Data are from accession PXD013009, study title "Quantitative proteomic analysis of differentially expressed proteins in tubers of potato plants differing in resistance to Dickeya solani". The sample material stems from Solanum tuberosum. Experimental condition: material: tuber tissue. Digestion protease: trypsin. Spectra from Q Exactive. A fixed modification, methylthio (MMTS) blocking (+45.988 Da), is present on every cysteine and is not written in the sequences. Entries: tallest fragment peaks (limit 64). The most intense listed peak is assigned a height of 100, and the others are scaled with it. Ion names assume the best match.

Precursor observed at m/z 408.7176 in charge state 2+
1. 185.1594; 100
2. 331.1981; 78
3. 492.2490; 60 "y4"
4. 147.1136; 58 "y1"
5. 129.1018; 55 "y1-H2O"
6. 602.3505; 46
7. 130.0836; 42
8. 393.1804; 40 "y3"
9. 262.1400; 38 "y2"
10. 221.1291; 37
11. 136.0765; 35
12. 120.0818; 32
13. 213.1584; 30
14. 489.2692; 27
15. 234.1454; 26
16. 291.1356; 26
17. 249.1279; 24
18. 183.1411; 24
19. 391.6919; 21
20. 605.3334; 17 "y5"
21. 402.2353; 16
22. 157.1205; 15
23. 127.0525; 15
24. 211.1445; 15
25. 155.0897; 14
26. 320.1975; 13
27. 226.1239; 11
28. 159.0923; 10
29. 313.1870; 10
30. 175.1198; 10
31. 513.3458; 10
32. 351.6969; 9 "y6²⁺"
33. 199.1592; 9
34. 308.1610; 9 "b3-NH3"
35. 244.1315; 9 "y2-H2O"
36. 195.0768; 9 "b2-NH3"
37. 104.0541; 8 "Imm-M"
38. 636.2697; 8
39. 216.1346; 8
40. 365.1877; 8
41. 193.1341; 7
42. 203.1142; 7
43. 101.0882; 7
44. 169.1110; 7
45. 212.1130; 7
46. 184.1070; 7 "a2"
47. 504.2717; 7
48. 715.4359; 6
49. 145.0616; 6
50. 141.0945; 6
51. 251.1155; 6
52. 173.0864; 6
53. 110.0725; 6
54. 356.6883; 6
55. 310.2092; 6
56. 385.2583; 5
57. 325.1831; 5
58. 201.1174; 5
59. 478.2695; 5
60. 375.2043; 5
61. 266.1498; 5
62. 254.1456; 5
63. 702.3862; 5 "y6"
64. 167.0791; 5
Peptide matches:
1) NPLVMDK - almost certain, 99%
Modifications: none; Share of listed intensity explained: 27%; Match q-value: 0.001
Likely also present: VIISAPSK/2 at m/z 407.76, with b2 = 213.1584 | y2 = 234.1454 | y3 = 331.1981 | y4 = 402.2353 | y5 = 489.2692 | y6 = 602.3505 | y7 = 715.4359